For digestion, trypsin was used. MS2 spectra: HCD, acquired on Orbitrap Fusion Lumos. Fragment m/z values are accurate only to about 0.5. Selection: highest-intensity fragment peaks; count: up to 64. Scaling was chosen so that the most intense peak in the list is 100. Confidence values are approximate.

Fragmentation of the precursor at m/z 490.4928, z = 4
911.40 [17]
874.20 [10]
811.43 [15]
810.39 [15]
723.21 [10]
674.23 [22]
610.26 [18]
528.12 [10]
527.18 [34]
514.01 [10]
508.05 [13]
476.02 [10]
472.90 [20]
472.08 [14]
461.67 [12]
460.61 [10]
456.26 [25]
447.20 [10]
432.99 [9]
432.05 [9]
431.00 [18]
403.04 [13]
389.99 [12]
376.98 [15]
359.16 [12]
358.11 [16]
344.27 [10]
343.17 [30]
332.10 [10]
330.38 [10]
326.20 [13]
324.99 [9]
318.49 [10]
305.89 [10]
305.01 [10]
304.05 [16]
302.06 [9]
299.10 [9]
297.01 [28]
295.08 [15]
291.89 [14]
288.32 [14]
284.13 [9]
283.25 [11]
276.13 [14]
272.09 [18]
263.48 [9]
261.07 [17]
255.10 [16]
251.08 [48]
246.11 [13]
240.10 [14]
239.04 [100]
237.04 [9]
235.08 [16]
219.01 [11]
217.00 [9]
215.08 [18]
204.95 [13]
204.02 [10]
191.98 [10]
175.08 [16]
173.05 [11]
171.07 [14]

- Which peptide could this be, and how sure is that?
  {"MGDFGVVDYTSLM[Oxidation]ALAPR": "fairly high", "M[Oxidation]GDFGVVDYTSLMALAPR": "very low"}

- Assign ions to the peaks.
    175.08 y1
  272.09 y2
  304.05 b3
  343.17 y3
  456.26 y4
  508.05 b5
  527.18 y5
  528.12 y5 isotope
  674.23 y6